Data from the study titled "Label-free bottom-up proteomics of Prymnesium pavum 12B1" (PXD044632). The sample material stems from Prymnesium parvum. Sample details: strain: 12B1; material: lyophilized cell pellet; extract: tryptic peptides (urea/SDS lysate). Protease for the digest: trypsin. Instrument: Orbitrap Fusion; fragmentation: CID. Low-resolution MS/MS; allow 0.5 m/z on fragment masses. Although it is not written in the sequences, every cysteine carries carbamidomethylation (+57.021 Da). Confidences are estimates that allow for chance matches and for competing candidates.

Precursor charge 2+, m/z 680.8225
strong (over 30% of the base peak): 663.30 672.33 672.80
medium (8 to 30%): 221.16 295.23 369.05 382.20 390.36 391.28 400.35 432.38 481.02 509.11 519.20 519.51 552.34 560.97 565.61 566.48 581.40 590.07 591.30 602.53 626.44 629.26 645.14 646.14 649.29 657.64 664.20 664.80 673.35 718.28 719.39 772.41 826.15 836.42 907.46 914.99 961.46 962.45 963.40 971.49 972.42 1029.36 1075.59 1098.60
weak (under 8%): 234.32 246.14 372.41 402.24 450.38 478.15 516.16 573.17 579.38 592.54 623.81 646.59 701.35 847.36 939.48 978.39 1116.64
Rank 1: SAGALDQQAEGSAR (0.99)
Modified residues: none; Chemical formula: C53H89N19O23; Backbone bonds with an ion: 6 of 13; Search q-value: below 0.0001; From protein: Purple acid phosphatase (AB1Y20_012043, A0AB34INL6); Observed mass: 1359.630 Da
Fragment ions: precursor-NH3++ at 672.80; y4 at 390.36; y9 at 961.46; y6 at 590.07; b5-H2O at 382.20; y7 at 718.28; y5 at 519.51; b10 at 971.49; b5 at 400.35; y2 at 246.14; y7-NH3 at 701.35